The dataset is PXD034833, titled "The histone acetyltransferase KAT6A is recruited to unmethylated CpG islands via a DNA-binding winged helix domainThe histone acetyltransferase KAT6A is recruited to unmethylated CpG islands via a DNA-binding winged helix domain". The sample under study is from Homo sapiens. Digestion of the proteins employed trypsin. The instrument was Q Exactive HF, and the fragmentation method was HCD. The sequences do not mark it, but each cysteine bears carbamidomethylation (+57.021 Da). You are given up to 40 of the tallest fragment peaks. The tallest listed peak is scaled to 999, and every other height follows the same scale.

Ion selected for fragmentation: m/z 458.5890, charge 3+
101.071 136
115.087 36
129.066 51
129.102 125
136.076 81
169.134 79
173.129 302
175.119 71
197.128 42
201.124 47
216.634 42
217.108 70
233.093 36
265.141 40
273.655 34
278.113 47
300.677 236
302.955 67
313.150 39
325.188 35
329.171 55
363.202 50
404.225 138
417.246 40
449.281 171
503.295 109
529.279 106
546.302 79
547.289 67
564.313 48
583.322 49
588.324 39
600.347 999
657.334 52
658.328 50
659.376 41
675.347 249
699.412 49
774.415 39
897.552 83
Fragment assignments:
mz,ion
600.347,y5
675.347,b6
300.677,y5^2
404.225,y3
101.071,imm. Q
503.295,y4
529.279,b5-H2O
169.134,int. VP-CO
175.119,y1
547.289,b5
329.171,b6-H2O^2
657.334,b6-H2O
363.202,b3
699.412,y6
583.322,y5-NH3
197.128,int. VP
265.141,b5-H2O^2
313.150,int. PSQ
774.415,b7
325.188,int. QVP
Call: KFSPSQVPVQTR
Confidence: firm, 99%
Molecular formula: C61H100N18O18 | Error: -0.8 ppm | Matched intensity: 64% | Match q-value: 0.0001